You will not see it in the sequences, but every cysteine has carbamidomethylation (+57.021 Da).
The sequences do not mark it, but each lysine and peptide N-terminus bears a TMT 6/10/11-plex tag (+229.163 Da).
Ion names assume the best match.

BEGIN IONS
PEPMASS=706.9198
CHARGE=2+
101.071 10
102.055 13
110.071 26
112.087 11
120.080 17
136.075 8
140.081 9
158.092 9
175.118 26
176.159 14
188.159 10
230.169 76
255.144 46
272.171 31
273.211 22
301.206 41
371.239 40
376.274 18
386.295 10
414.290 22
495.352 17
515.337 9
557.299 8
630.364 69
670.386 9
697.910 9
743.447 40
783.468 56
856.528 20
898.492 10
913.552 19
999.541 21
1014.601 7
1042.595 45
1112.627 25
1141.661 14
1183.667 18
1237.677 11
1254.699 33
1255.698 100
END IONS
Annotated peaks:
mz,ion
175.118,y1
272.171,y2
371.239,y3
557.299,y5
670.386,y6
783.468,y7
898.492,y8
999.541,y9
1112.627,y10
301.206,b1
414.290,b2
515.337,b3
630.364,b4
743.447,b5
856.528,b6
913.552,b7
1042.595,b8
1141.661,b9
158.092,y1-NH3
255.144,y2-NH3
273.211,a1
386.295,a2
1014.601,a8
697.910,precursor-H2O^2+
102.055,imm E
112.087,imm R-NH3
230.169,whole tag
Potential peptides:
1. ALTDILGEVPR (prob. 0.99)
PTMs: only the fixed ones | Formula: C60[13C]4H110N15[15N]O19 | Calculated mass: 1411.8238 Da | Explained intensity: 71% | Taxon: Nematostella vectensis | Observed mass: 1411.825 Da | Residues whose order the peaks leave open: none

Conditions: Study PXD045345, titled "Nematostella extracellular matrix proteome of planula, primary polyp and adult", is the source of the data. Sampled organism(s): Nematostella vectensis. Digestion: trypsin. The measurements were made on Q Exactive.